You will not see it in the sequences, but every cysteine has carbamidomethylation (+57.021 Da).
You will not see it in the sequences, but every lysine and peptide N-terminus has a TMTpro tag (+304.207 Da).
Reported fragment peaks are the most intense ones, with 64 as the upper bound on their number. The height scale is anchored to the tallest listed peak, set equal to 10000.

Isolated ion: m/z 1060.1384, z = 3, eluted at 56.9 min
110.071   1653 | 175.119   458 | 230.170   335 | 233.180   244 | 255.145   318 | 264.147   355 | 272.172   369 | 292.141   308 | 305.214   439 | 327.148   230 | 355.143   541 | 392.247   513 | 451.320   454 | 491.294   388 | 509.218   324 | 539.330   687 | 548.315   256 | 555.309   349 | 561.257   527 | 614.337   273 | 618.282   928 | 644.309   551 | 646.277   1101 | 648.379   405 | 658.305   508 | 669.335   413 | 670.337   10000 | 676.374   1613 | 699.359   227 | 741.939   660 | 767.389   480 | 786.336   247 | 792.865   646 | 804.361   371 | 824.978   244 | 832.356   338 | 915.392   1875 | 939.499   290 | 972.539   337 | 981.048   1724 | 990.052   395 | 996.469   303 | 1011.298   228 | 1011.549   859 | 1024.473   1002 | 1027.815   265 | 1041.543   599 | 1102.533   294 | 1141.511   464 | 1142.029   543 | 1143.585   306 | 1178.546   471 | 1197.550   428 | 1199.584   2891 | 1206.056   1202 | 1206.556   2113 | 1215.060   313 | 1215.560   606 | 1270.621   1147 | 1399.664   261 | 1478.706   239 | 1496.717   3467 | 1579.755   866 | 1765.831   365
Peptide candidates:
1. SYDPPCPGHWT(+79.97)PEAPGSGTTCPGLPR (prob. 99%)
Modified residues: phosphorylation on T11; Chemical formula: C129[13C]7H202N35[15N]2O45PS2; Calculated monoisotopic mass: 3177.4010 Da; Share of listed intensity explained: 64%
Fragment ions:
- 110.07: H immonium
- 175.12: y1
- 255.15: y2-NH3
- 272.17: y2
- 292.14: internal PGH
- 305.21: tag ion
- 355.14: internal PPC
- 392.25: b1
- 509.22: internal PPCPG
- 539.33: y5
- 555.31: b2
- 646.28: internal PPCPGH
- 658.31: b9++
- 670.34: b3
- 699.36: y6
- 767.39: b4
- 792.87: b11-H3PO4++
- 1024.47: b6
- 1102.53: y11
- 1178.55: b8
- 1199.58: y12
- 1206.06: y23-H3PO4++
- 1206.56: y23-H3PO4++ isotope
- 1270.62: y13
- 1399.66: y14
- 1478.71: y15-H2O
- 1496.72: y15
- 1579.76: y16-H3PO4
- 1765.83: y17-H3PO4

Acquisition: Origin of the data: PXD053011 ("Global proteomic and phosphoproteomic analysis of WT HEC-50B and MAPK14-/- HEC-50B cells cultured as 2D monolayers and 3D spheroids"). Taxonomy: Homo sapiens. Conditions of this sample: strain: HEC-50B; material: cells; time: 12 days culture; extract: phosphopeptides (Fe-NTA enrichment); mixed conditions: wild type and MAPK14 knockout, 2D monolayer and 3D spheroid; fraction: 1. Digestion protease: trypsin. Peptides were fragmented with HCD and the spectra were recorded on Orbitrap Exploris 480.